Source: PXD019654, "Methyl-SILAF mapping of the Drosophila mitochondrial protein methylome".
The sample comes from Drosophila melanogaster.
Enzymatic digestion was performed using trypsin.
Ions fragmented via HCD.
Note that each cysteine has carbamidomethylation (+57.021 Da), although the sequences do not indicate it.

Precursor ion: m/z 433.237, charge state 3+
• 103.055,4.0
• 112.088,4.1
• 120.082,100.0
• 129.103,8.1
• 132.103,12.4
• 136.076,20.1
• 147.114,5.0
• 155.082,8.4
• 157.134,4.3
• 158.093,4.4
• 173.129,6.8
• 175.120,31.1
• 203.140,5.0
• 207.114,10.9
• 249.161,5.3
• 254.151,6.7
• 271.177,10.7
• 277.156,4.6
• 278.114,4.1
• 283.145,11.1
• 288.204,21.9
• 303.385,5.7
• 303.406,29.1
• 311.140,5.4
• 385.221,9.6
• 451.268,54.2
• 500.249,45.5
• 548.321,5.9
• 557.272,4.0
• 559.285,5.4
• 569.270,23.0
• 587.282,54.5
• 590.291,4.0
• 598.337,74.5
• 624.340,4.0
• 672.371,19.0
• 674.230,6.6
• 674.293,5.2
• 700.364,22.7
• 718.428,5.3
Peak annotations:
175.120 y1
288.204 y2
451.268 y3
598.337 y4
385.221 b3
500.249 b4
587.282 b5
700.364 b6
158.093 y1-NH3
271.177 y2-NH3
569.270 b5-H2O
559.285 a5
672.371 a6
249.161 int. YL-CO
277.156 int. YL
283.145 int. FY-CO
311.140 int. FY
112.088 Imm-R-NH3
120.082 Imm-F
136.076 Imm-Y
Top hit: RLDDSLFYLR
Match probability: 0.99
Mods: none; Formula: C59H92N16O17; Calculated monoisotopic mass: 1296.6826 Da; Explained intensity: 78%; From protein: Large ribosomal subunit protein bL19m (mRpL19, Q9VHN6); Location: 173-182; Organism: Drosophila melanogaster; Neutral mass: 1296.689 Da; Order taken from the database: R1-D3